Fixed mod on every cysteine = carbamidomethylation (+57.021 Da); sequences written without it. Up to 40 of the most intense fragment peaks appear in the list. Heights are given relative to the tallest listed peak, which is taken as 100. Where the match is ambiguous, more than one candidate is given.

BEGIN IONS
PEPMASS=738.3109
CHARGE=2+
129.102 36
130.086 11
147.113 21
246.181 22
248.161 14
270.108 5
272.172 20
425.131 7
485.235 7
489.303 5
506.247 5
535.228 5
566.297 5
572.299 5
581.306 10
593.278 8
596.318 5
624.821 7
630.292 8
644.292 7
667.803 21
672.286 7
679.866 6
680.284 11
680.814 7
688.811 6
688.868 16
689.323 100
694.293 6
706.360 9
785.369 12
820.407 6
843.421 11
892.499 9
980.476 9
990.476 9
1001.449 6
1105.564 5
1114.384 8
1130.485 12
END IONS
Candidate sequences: {"AS[Phospho]QEHHLSEETK": "confident"}
Modified residues: phosphorylation on S2 | Precursor mass error: -1.2 ppm | Matched intensity: 54% | Bond coverage: 7 of 11 | Neutral mass: 1474.607 Da | Residues the ladder does not order: A1-E4
Matched peaks: precursor-H3PO4(2+) at 689.323, y1-H2O at 129.102, y1 at 147.113, y2 at 248.161, b10-H3PO4 at 1130.485, b7-H3PO4 at 785.369, y7 at 843.421, y1-NH3 at 130.086, y8 at 980.476, y6 at 706.360, y5 at 593.278, b6-H3PO4 at 672.286, b9-H3PO4 at 1001.449, b5-H3PO4 at 535.228, y4 at 506.247

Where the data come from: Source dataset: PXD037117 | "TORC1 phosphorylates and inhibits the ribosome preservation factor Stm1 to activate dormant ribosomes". Species listed for the study: Saccharomyces cerevisiae and Homo sapiens. Sample conditions: extract: phosphopeptides (Fe(III)-IMAC enrichment). MS used: Orbitrap Fusion Lumos.